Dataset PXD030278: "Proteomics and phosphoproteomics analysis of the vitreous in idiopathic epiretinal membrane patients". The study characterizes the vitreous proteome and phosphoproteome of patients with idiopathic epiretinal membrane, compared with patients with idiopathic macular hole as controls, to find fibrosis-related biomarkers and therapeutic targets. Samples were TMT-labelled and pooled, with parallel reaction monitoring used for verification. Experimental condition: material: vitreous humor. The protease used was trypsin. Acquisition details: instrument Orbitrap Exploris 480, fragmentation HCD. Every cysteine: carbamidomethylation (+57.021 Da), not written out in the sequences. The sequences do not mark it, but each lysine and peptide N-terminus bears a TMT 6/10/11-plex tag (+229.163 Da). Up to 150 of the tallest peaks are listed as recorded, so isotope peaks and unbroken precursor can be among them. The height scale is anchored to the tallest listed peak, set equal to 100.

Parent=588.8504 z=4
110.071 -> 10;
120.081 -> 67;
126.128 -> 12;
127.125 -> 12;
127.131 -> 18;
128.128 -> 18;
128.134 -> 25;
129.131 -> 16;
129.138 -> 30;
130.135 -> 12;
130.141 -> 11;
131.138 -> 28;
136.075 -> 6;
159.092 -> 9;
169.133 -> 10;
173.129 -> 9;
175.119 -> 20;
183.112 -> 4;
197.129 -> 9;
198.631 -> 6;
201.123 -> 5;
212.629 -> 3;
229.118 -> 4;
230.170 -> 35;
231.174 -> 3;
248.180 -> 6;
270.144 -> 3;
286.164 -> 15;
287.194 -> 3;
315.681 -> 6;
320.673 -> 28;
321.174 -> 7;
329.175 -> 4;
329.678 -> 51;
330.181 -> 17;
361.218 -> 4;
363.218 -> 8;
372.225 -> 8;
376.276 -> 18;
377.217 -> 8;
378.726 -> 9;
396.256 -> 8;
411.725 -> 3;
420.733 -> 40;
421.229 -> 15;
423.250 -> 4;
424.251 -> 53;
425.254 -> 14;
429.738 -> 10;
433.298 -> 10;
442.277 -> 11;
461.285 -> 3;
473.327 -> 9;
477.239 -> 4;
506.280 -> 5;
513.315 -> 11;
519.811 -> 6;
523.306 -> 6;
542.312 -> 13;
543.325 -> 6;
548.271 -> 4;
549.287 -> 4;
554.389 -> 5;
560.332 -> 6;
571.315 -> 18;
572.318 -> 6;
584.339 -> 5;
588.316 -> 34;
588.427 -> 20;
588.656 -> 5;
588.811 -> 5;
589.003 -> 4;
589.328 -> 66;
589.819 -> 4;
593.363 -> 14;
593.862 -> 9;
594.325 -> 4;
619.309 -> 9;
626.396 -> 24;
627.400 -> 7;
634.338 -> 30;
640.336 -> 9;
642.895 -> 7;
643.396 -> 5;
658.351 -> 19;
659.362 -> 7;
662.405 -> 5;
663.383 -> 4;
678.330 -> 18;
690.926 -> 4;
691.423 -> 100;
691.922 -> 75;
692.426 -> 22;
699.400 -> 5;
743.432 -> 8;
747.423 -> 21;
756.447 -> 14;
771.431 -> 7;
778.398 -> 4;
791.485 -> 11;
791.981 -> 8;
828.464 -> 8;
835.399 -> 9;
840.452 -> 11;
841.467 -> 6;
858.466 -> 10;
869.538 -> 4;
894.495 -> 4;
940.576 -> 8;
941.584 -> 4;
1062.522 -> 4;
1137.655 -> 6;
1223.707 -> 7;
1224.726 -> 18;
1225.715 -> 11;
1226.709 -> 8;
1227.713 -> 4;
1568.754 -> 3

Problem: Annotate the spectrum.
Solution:
| m/z | ion |
|---|---|
| 175.12 | y(1) +R |
| 442.28 | y(4) +PVA |
| 513.32 | y(5) +A |
| 626.40 | y(6) +I |
| 828.46 | y(8) +SD |
| 593.36 | y(9)++ +K |
| 642.90 | y(10)++ +V |
| 691.42 | y(11)++ +P |
| 461.29 | y(11)+++ |
| 791.49 | y(13)++ +SI |
| 287.19 | b(1) +G |
| 424.25 | b(2) +H |
| 212.63 | b(2)++ |
| 571.32 | b(3) +F |
| 286.16 | b(3)++ |
| 658.35 | b(4) +S |
| 329.68 | b(4)++ |
| 771.43 | b(5) +I |
| 858.47 | b(6) +S |
| 429.74 | b(6)++ |
| 584.34 | b(9)++ +IPV |
| 640.34 | b(4)-H2O |
| 320.67 | b(4)-H2O++ |
| 377.22 | b(5)-H2O++ |
| 840.45 | b(6)-H2O |
| 420.73 | b(6)-H2O++ |
| 396.26 | a(2) |
| 543.33 | a(3) |
| 169.13 | PV-CO internal |
| 173.13 | SI-CO internal |
| 183.11 | SI-H2O internal |
| 197.13 | PV internal |
| 201.12 | SI internal |
| 229.12 | DI internal |
| 554.39 | PVK internal |
| 756.45 | PVKSD internal |
| 110.07 | imm. H |
| 120.08 | imm. F |
| 230.17 | whole tag |
| 126.13 | reporter |
| 127.13 | reporter |
| 127.13 | reporter |
| 128.13 | reporter |
| 128.13 | reporter |
| 129.13 | reporter |
| 129.14 | reporter |
| 130.14 | reporter |
| 130.14 | reporter |
| 131.14 | reporter |
| 231.17 | whole tag M+1 |
| 321.17 | b(4)-H2O++ M+1 |
| 330.18 | b(4)++ M+1 |
| 425.25 | b(2) M+1 |
| 572.32 | b(3) M+1 |
| 593.86 | y(9)++ M+1 |
| 627.40 | y(6) M+1 |
| 643.40 | y(10)++ M+1 |
| 691.92 | y(11)++ M+1 |
| 692.43 | y(11)++ M+2 |
| 791.98 | y(13)++ M+1 |

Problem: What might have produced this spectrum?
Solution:
- GHFSISIPVKSDIAPVAR | 99%

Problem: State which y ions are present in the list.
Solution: y1, y4, y5, y6, y8, y9, y10, y11 and y13.

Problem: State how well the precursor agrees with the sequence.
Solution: The mass error is -0.3 ppm, as the calculated m/z is 588.8506.

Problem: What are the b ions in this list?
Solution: b1, b2, b3, b4, b5, b6 and b9.